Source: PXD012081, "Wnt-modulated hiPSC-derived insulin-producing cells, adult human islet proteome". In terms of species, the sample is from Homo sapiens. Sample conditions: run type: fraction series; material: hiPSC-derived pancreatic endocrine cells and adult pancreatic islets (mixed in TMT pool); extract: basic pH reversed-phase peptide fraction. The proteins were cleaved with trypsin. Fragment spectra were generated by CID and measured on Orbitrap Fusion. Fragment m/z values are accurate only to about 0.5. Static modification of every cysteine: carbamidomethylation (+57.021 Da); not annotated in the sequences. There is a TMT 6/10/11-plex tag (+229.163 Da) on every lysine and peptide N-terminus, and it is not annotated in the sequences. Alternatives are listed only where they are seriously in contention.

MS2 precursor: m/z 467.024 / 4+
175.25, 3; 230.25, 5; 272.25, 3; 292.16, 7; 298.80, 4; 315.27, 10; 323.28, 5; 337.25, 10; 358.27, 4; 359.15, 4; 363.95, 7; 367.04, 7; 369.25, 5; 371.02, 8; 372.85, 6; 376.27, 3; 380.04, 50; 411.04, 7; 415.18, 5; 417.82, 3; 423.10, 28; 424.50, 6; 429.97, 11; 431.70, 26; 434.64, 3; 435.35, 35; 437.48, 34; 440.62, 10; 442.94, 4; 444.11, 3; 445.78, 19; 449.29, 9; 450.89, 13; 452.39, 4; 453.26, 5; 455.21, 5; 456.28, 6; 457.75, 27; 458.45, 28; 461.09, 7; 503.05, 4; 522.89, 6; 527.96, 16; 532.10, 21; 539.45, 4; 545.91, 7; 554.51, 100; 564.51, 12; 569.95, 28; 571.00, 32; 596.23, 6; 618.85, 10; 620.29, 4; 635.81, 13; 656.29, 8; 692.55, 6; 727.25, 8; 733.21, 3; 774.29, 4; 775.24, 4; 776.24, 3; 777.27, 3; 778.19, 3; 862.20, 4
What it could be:
* EFEKDEKPR (98%)
Modified residues: only the fixed ones | Chemical formula: C75[13C]12H140N17[15N]3O24 | Bond coverage: 6 of 8 | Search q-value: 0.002 | Source protein: Peptidyl-prolyl cis-trans isomerase FKBP7 (FKBP7, Q9Y680)
Fragment ions: 175.25 -> y1+, 272.25 -> y2+, 315.27 -> y3++, 359.15 -> b1+, 380.04 -> y4++, 437.48 -> y5++, 532.10 -> b7+++, 554.51 -> b5++, 564.51 -> b8+++, 618.85 -> b6++